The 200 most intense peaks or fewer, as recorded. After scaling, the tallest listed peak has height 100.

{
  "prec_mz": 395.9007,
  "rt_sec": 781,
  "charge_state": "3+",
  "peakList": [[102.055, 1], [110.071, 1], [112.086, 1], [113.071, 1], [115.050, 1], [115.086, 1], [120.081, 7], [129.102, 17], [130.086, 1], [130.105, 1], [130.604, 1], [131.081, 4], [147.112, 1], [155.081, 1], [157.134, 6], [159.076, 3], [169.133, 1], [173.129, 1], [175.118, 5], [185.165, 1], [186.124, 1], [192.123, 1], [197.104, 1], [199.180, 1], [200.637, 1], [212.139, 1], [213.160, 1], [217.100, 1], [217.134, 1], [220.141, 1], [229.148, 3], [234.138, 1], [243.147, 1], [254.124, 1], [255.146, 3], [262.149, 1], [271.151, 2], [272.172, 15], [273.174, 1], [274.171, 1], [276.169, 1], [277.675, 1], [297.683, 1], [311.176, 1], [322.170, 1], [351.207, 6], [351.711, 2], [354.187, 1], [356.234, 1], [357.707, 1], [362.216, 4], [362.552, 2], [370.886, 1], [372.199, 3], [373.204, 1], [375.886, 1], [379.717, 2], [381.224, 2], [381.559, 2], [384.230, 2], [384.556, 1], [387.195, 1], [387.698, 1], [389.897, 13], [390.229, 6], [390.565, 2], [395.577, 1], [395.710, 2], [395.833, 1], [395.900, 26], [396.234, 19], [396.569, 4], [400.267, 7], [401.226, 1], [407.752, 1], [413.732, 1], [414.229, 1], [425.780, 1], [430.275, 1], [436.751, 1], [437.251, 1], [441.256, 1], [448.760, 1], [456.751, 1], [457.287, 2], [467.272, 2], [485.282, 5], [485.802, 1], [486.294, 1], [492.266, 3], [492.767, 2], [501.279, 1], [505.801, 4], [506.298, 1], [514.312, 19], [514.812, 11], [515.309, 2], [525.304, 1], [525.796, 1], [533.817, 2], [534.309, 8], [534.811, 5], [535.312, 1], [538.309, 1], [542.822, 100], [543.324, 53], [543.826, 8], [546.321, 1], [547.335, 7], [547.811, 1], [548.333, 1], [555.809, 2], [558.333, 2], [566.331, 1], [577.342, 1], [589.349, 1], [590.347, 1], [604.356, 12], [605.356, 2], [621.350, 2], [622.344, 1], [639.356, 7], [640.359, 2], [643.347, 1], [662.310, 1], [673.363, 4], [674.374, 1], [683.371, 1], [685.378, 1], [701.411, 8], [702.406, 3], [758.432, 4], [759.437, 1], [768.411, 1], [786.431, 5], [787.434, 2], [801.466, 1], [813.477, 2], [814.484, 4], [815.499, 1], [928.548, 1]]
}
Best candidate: TGGRLPGFKPR
Probability: 99%
Modified residues: none
Molecular formula: C53H88N18O13
Theoretical neutral mass: 1184.6778 Da
Bonds covered: 10 of 10
From protein: 4-alpha-glucanotransferase (Amuc_1621, B2ULZ7)
Protein's organism: Akkermansia muciniphila
Precursor neutral mass: 1184.680 Da
Residues the ladder does not order: none
Ion assignments: y10++ 542.822, y10++ isotope 543.324, precursor+++ 395.900, y9++ 514.312, precursor+++ isotope 396.234, y2+ 272.172, precursor-H2O+++ 389.897, y5+ 604.356, y9++ isotope 514.812, y10++ 2nd isotope 543.826, y6+ 701.411, y10-NH3++ 534.309, imm. F 120.081, y3+ 400.267, y4+ 547.335, b7+ 639.356, precursor-H2O+++ isotope 390.229, y6++ 351.207, y1+ 175.118, b5+ 485.282, b8+ 786.431, y10-NH3++ isotope 534.811, a2+ 131.081, a8+ 758.432, y10+++ 362.216, y9-NH3++ 505.801, precursor+++ 2nd isotope 396.569, b4+ 372.199, y2-NH3+ 255.146, b2+ 159.076, y5+ isotope 605.356, b7-H2O+ 621.350, y9++ 2nd isotope 515.309, a5+ 457.287, y6++ isotope 351.711, b8+ isotope 787.434, y10+++ isotope 362.552, b7+ isotope 640.359, b5-H2O+ 467.272, internal GGR 271.151, precursor-H2O+++ 2nd isotope 390.565, y4++ 274.171, y9-NH3++ isotope 506.298, b8-H2O+ 768.411, b7-H2O++ 311.176, a8+ isotope 759.437, internal PG 155.081, y8++ 485.802, imm. R-NH3 112.086, b4-H2O+ 354.187, y2+ isotope 273.174, y7++ 407.752, b5++ 243.147, internal GG 115.050, internal FK 276.169, y3++ 200.637, b4+ isotope 373.204, b9-H2O++ 448.760, y3-NH3++ 192.123, y10-NH3++ 2nd isotope 535.312, b5-H2O++ 234.138

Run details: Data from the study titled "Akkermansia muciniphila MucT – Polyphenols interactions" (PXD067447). Taxonomy: Akkermansia muciniphila ATCC BAA-835. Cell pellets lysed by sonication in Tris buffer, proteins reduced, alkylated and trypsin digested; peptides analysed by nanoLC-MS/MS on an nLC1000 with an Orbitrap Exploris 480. The sample: strain: MucT (ATCC BAA-835); material: cells; medium: basal medium; treatment: vehicle control; time: 12 h. Protease: trypsin. Instrument used: Orbitrap Exploris 480. Fragmentation used: HCD.